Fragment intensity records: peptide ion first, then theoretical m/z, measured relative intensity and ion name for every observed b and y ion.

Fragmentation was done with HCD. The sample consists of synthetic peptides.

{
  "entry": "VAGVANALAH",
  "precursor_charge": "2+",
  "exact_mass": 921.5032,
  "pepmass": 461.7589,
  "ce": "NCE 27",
  "mz_values": [156.08, 171.11, 227.11, 228.13, 298.66, 327.20, 340.20, 348.20, 376.71, 398.24, 411.24, 412.22, 525.28, 596.32, 695.38, 752.40, 823.44],
  "intensity_values": [170, 589, 170, 480, 20, 130, 100, 40, 20, 10, 70, 130, 200, 819, 100, 999, 400],
  "ion": ["y1+", "b2+", "y2+", "b3+", "y6++", "b4+", "y3+", "y7++", "y8++", "b5+", "y4+", "y9++", "y5+", "y6+", "y7+", "y8+", "y9+"]
}

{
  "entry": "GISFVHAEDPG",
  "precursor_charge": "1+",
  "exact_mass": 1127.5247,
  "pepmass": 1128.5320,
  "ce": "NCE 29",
  "mz_values": [171.11, 173.09, 258.14, 405.21, 504.28, 625.26, 641.34, 712.38, 724.33, 841.42, 871.39, 956.45, 958.43, 1053.50],
  "intensity_values": [20, 30, 30, 50, 60, 400, 390, 410, 50, 360, 30, 999, 40, 20],
  "ion": ["b2+", "y2+", "b3+", "b4+", "b5+", "y6+", "b6+", "b7+", "y7+", "b8+", "y8+", "b9+", "y9+", "b10+"]
}

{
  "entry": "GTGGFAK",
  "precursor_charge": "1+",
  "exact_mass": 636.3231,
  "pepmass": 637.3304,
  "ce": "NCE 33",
  "mz_values": [147.11, 159.08, 216.10, 218.15, 273.12, 365.22, 420.19, 422.24, 479.26, 491.22, 580.31],
  "intensity_values": [410, 100, 80, 999, 340, 410, 250, 300, 509, 130, 140],
  "ion": ["y1+", "b2+", "b3+", "y2+", "b4+", "y3+", "b5+", "y4+", "y5+", "b6+", "y6+"]
}

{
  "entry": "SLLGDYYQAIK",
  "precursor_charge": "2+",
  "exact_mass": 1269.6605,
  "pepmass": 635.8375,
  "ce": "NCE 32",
  "mz_values": [147.11, 201.12, 260.20, 314.21, 331.23, 459.29, 535.78, 622.36, 785.42, 812.38, 900.45, 940.44, 957.47, 1070.55],
  "intensity_values": [90, 679, 40, 40, 130, 120, 30, 150, 230, 30, 200, 20, 999, 529],
  "ion": ["y1+", "b2+", "y2+", "b3+", "y3+", "y4+", "y9++", "y5+", "y6+", "b7+", "y7+", "b8+", "y8+", "y9+"]
}

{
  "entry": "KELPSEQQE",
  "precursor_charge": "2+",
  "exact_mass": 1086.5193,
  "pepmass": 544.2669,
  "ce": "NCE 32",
  "mz_values": [148.06, 258.14, 276.12, 371.23, 404.18, 468.28, 555.31, 684.36, 717.30, 812.41, 830.39, 940.47],
  "intensity_values": [300, 150, 130, 999, 40, 60, 120, 370, 460, 380, 50, 130],
  "ion": ["y1+", "b2+", "y2+", "b3+", "y3+", "b4+", "b5+", "b6+", "y6+", "b7+", "y7+", "b8+"]
}

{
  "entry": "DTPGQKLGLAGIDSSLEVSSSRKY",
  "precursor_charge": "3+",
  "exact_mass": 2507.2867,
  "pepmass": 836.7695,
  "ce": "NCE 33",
  "mz_values": [182.08, 217.08, 310.18, 320.67, 364.19, 371.16, 413.72, 466.28, 478.25, 491.27, 499.21, 519.78, 534.79, 553.31, 576.32, 578.30, 621.82, 627.31, 633.84, 640.34, 677.35, 679.33, 720.87, 727.37, 735.88, 740.39, 764.39, 777.41, 797.42, 799.90, 826.44, 856.45, 884.96, 910.50, 941.50, 955.48, 981.54, 1005.55, 1038.56, 1068.57, 1069.58, 1098.09, 1146.61, 1151.64, 1155.60, 1242.63, 1266.67, 1357.66],
  "intensity_values": [40, 230, 70, 10, 70, 30, 120, 60, 100, 20, 50, 50, 110, 140, 50, 60, 100, 20, 40, 340, 40, 70, 20, 999, 20, 90, 80, 20, 50, 70, 719, 30, 100, 50, 100, 629, 40, 100, 90, 220, 110, 40, 110, 40, 140, 110, 20, 90],
  "ion": ["y1+", "b2+", "y2+", "y5++", "y6++", "b4+", "y7++", "y3+", "y8++", "b10++", "b5+", "b11++", "y9++", "y4+", "b12++", "y10++", "y11++", "b6+", "b13++", "y5+", "b14++", "y12++", "b15++", "y6+", "y13++", "b7+", "y14++", "b16++", "b8+", "y15++", "y7+", "y16++", "y17++", "b9+", "y18++", "y8+", "b10+", "y19++", "b11+", "y9+", "y20++", "y21++", "y22++", "b12+", "y10+", "y11+", "b13+", "y12+"]
}

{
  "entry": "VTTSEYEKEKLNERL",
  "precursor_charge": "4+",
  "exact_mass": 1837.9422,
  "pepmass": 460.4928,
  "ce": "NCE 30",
  "mz_values": [132.10, 201.12, 288.20, 386.74, 417.25, 441.24, 451.26, 484.26, 513.27, 515.31, 531.29, 546.95, 579.83, 580.63, 644.37, 661.36, 725.88, 769.40, 772.47, 819.92, 901.51],
  "intensity_values": [73, 268, 268, 49, 49, 49, 49, 24, 292, 195, 244, 634, 560, 244, 195, 512, 366, 999, 97, 122, 73],
  "ion": ["y1+", "b2+", "y2+", "y6++", "y3+", "y10+++", "y7++", "y11+++", "y12+++", "y8++", "y4+", "y13+++", "y9++", "y14+++", "y5+", "y10++", "y11++", "y12++", "y6+", "y13++", "y7+"]
}